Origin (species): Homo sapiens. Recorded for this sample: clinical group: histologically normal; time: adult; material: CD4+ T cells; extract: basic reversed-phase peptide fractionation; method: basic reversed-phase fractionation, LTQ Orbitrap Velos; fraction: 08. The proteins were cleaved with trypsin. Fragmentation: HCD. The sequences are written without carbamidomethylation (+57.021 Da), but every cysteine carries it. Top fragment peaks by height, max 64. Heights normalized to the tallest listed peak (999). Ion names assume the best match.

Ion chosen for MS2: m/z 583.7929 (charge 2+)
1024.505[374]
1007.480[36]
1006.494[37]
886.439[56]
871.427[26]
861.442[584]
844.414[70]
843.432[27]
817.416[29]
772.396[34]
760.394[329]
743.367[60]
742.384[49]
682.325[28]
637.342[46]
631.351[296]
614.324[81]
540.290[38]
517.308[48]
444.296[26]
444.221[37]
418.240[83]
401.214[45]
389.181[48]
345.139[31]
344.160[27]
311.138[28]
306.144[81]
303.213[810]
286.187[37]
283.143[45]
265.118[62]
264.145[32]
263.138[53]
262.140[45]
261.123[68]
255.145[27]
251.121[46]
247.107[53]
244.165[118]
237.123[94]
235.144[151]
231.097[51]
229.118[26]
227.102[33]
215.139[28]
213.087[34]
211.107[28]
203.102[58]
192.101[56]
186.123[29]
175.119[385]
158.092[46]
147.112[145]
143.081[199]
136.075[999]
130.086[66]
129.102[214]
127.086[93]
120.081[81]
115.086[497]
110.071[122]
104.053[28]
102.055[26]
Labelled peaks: 175.119 y1, 303.213 y2, 418.240 y3, 517.308 y4, 631.351 y5, 760.394 y6, 861.442 y7, 1024.505 y8, 143.081 b1, 306.144 b2, 158.092 y1-NH3, 286.187 y2-NH3, 401.214 y3-NH3, 614.324 y5-NH3, 742.384 y6-H2O, 743.367 y6-NH3, 843.432 y7-H2O, 844.414 y7-NH3, 1006.494 y8-H2O, 1007.480 y8-NH3, 389.181 b3-H2O, 115.086 a1, 203.102 int. TE-CO, 213.087 int. TE-H2O, 231.097 int. TE, 237.123 int. YT-CO, 247.107 int. YT-H2O, 265.118 int. YT, 345.139 int. TEN, 102.055 immonium E, 136.075 immonium Y
Top candidate: [+43.0058]-VYTENVDKR - near certain
Mods: carbamylation on the N-terminus | Elemental formula: C49H79N15O18 | Theoretical neutral mass: 1165.5728 Da | Error: -1.3 ppm | Matched intensity: 75% | Protein match: Extended synaptotagmin-2 (ESYT2, A0FGR8) | Location: 254-262 | Species: Homo sapiens | Observed mass: 1165.571 Da